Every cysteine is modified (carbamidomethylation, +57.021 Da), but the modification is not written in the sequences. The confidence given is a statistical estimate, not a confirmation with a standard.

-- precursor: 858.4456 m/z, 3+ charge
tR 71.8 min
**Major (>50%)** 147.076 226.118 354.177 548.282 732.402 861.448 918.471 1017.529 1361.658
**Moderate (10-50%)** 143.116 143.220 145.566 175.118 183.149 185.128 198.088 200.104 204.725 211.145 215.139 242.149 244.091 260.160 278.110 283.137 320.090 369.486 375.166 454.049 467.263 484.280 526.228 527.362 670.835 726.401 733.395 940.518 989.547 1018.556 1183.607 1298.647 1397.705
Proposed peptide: RLYDALEGVQSELGTSQPQQIIQ
Confidence: 90%
Modifications: none; Elemental formula: C111H181N31O39; Monoisotopic mass: 2572.3133 Da; Share of listed intensity explained: 48%; Backbone bonds with an ion: 9 of 22; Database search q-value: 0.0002; Precursor neutral mass: 2572.315 Da
Fragment assignments:
* 354.177 = internal QPQ
* 918.471 = b8
* 147.076 = y1
* 1017.529 = b9
* 1361.658 = b12
* 548.282 = b4
* 861.448 = b7
* 732.402 = b6
* 260.160 = y2
* 726.401 = y6
* 467.263 = internal PQQI
* 484.280 = y4-NH3
* 242.149 = y2-H2O

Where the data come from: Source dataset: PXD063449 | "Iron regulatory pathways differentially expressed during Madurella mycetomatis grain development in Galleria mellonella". The sample was prepared from Madurella mycetomatis. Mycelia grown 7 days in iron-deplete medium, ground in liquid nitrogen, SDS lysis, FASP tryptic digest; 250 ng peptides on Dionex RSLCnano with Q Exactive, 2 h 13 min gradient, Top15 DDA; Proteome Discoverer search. Sample details: strain: MM55; material: mycelia; treatment: iron limitation; time: 7 days; medium: iron-deplete yeast nitrogen base with glucose and glutamine, pH 6.5; extract: SDS lysate, FASP tryptic digest. Proteins were cut into peptides with trypsin. Mass spectrometer: Q Exactive. Fragmentation method: HCD.